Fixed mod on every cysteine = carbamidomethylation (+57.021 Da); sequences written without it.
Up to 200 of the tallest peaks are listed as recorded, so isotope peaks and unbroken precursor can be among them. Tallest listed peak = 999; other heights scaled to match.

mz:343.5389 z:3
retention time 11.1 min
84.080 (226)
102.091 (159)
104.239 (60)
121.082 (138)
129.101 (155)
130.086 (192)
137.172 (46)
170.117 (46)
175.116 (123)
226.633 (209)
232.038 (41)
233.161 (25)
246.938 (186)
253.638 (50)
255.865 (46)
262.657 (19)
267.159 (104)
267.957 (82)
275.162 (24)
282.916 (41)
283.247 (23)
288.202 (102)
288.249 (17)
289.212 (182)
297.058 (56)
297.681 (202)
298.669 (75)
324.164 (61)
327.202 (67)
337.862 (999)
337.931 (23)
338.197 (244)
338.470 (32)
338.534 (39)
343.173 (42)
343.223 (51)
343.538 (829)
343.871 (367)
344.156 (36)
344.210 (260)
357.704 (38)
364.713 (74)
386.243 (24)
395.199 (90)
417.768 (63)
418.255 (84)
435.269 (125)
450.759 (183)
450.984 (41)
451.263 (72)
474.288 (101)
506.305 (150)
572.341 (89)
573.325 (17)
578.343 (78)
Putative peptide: KSVHAAFIR
ID confidence: high, 99%
Formula: C47H77N15O11; Calculated mass: 1027.5927 Da; Precursor error: +2.1 ppm; Explained intensity: 57%; Cleavages seen: 7 of 8; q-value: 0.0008
What each peak is: 175.116 is y1 +R; 288.202 is y2 +I; 435.269 is y3 +F; 506.305 is y4 +A; 357.704 is y6^2 +HA; 450.759 is y8^2 +SV; 226.633 is b4^2; 253.638 is b5-NH3^2; 337.862 is prec-NH3^3; 343.538 is prec^3; 324.164 is int SVH; 395.199 is int SVHA; 84.080 is imm. K-NH3; 338.197 is prec-NH3^3 iso1; 338.534 is prec-NH3^3 iso2; 343.871 is prec^3 iso1; 451.263 is y8^2 iso1

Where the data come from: Proteins were cut into peptides with trypsin. The experiment used CID for fragmentation.